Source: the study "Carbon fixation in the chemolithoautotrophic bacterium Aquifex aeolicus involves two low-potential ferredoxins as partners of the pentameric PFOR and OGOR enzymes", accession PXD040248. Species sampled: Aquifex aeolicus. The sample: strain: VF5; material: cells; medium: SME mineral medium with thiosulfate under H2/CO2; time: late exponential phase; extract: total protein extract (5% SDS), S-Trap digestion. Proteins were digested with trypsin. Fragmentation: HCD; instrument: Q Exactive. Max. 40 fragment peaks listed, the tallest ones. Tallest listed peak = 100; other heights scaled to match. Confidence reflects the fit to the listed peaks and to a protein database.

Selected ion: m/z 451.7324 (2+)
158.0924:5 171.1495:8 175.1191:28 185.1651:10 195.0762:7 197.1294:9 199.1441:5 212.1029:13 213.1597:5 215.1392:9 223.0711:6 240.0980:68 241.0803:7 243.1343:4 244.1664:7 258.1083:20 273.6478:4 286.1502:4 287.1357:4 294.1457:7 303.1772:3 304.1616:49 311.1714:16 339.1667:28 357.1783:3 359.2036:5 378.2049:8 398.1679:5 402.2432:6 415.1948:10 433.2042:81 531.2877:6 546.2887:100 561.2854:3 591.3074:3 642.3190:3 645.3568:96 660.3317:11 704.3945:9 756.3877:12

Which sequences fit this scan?
1) EQVIEER, 0.99

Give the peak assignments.
mz,ion
175.1191,y1+ +R
304.1616,y2+ +E
433.2042,y3+ +E
546.2887,y4+ +I
273.6478,y4++
645.3568,y5+ +V
258.1083,b2+ +EQ
357.1783,b3+ +V
158.0924,y1-NH3+
286.1502,y2-H2O+
287.1357,y2-NH3+
415.1948,y3-H2O+
756.3877,y6-NH3+
378.2049,y6-H2O++
240.0980,b2-H2O+
241.0803,b2-NH3+
339.1667,b3-H2O+
185.1651,VI-CO internal
213.1597,VI internal
215.1392,IE-CO internal
243.1343,IE internal

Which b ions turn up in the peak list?
b2 and b3.

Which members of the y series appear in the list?
y1, y2, y3, y4 and y5.

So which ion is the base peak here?
m/z 546.2887 represents y4+, namely the last 4 residues (IEER), charge 1+.